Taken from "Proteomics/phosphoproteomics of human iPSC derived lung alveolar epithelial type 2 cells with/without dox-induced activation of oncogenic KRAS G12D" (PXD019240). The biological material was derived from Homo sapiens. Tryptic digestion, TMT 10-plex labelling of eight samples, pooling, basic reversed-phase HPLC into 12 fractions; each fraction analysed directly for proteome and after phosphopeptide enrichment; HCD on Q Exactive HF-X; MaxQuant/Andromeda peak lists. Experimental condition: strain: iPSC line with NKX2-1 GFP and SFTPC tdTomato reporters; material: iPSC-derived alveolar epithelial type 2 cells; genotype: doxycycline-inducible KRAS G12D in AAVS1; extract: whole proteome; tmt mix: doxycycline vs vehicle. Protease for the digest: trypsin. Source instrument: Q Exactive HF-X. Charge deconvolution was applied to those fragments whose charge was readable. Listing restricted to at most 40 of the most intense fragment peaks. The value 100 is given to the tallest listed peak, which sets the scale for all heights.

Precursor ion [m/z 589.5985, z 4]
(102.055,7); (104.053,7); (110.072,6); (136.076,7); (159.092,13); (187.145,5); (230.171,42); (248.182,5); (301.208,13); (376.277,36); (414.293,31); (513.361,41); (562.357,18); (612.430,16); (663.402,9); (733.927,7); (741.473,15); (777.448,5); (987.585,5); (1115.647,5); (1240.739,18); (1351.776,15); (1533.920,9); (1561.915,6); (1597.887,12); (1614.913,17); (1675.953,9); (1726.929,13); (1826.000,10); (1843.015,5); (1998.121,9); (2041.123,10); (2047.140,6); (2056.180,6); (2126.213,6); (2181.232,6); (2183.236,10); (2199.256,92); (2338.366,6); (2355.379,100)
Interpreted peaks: 376.277 (y1 +K(tmt)), 562.357 (y2 +W), 663.402 (y3 +T), 777.448 (y4 +N), 987.585 (y6 +PL), 1240.739 (y8 +PR), 1614.913 (y11 +MSR), 1843.015 (y13 +VE), 301.208 (b1 +(tmt)-A), 414.293 (b2 +L), 513.361 (b3 +V), 612.430 (b4 +V), 741.473 (b5 +E), 1115.647 (b8 +MSR), 733.927 (y10-17(2+)), 1597.887 (y11-17), 1726.929 (y12-17), 1826.000 (y13-17), 1351.776 (b10-17), 1561.915 (b12-17), 1675.953 (b13-17), 2355.379 (parent), 102.055 (Imm-E), 104.053 (Imm-M), 159.092 (Imm-W), 230.171 (cleaved tag)
Potential peptides:
* (tmt)-ALVVEMSRPRPLNTWK(tmt) - 0.99
Mods: a TMT 6/10/11-plex tag on the N-terminus and a TMT 6/10/11-plex tag on K16
Molecular formula: C101[13C]8H181N27[15N]2O26S
Precursor mass error: -0.6 ppm
Protein: RNA-binding protein 14 (RBM14, Q96PK6)
Residues: 65-80
Species: Homo sapiens
Stretches of unproven order: M6-R8, P9-R10, P11-L12